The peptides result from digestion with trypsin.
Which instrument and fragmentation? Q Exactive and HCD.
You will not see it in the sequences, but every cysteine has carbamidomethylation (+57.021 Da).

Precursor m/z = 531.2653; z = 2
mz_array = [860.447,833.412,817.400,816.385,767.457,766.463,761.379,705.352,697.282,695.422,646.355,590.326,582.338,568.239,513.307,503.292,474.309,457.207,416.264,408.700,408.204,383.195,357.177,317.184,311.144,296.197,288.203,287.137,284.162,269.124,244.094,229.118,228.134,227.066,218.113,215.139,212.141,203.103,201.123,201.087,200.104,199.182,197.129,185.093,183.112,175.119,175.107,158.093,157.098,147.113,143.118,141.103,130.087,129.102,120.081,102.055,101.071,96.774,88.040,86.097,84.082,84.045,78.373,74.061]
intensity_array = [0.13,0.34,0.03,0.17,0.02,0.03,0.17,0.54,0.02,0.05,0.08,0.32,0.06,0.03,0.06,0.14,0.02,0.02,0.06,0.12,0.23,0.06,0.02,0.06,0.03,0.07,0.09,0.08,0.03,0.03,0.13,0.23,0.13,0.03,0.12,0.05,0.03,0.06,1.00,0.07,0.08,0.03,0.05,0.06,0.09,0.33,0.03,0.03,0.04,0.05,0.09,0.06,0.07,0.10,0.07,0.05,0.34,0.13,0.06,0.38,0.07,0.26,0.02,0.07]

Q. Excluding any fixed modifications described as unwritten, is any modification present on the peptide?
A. None to report.

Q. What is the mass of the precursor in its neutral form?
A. 1060.516 Da [(m/z − 1.00728) × 2].

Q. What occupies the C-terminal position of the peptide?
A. R (arginine).

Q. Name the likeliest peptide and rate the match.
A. DLQDSSQLR [near certain]

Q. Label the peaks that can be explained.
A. 175.12 y1 | 288.20 y2 | 416.26 y3 | 503.29 y4 | 590.33 y5 | 705.35 y6 | 833.41 y7 | 229.12 b2 | 357.18 b3 | 158.09 y1-NH3 | 816.39 y7-NH3 | 408.20 y7-H2O²⁺ | 408.70 y7-NH3²⁺ | 88.04 a1 | 201.12 a2 | 244.09 int(QD) | 84.05 Imm-Q-NH3 | 86.10 Imm-L/I | 101.07 Imm-Q